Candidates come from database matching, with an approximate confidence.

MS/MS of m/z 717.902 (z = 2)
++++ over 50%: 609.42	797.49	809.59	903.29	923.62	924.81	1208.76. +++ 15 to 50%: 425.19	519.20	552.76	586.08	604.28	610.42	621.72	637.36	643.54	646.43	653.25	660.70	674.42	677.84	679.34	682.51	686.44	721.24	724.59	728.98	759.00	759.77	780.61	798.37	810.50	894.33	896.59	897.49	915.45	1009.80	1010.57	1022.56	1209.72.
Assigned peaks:
y5	609.42
y7 +SI	809.59
y8 +N	923.62
y9 +V	1022.56
y11 +AD	1208.76
y5 isotope	610.42
y7 isotope	810.50
y8 isotope	924.81
y11 isotope	1209.72
First choice: ILADVNSIYSALR - 90%
Molecular formula: C64H107N17O20 | Monoisotopic mass: 1433.7878 Da | Matched intensity: 31% | Cleavages seen: 5 of 12 | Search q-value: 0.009 | Neutral mass: 1433.789 Da | Order taken from the database: A3-D4, S7-I8, Y9-R13

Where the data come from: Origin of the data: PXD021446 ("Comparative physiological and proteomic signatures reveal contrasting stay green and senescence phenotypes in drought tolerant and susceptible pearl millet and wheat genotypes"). Species in the dataset: Triticum aestivum and [Pennisetum] glaucum subsp. monodii. Sample conditions: extract: total protein, SDS-PAGE pre-fractionated, in-gel tryptic digest. The protein sample was treated with trypsin for digestion. For these measurements the instrument was LTQ Orbitrap Elite and fragmentation was done by CID. Fragment m/z values are accurate only to about 0.5.